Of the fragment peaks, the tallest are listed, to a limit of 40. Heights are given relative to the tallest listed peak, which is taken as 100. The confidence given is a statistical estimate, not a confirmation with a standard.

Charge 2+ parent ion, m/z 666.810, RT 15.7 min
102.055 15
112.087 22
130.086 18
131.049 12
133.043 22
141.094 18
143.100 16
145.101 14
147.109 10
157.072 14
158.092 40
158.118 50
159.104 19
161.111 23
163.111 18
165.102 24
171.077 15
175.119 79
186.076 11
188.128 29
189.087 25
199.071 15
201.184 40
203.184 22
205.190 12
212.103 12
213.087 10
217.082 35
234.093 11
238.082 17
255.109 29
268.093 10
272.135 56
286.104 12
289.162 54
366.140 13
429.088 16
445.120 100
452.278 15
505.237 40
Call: [iTRAQ8plex]-FC[Carbamidomethyl]TDSENR
Posterior probability: 99%
PTMs: an iTRAQ 8-plex tag on the N-terminus and carbamidomethylation on C2 | Formula: C47[13C]7H85N16[15N]O20S | Backbone bonds with an ion: 4 of 7 | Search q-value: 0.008 | Protein: non-specific serine/threonine protein kinase (Stk38l, A0ABK0LVI7) | Measured neutral mass: 1331.605 Da
Peak annotations:
102.055 immonium E
112.087 immonium R-NH3
133.043 immonium C(cam)
158.092 y(1)-NH3
175.119 y(1)
272.135 y(2)-NH3
289.162 y(2)
452.278 b(1)
505.237 y(4)

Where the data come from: Source organism: Rattus rattus. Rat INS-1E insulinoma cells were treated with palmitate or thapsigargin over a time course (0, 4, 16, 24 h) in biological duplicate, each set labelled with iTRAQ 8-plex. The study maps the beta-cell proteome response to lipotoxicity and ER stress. Experimental condition: material: INS-1E insulinoma cells; strain: INS-1E. Proteins were cut into peptides with trypsin. Run on LTQ Orbitrap Velos, fragmented with HCD.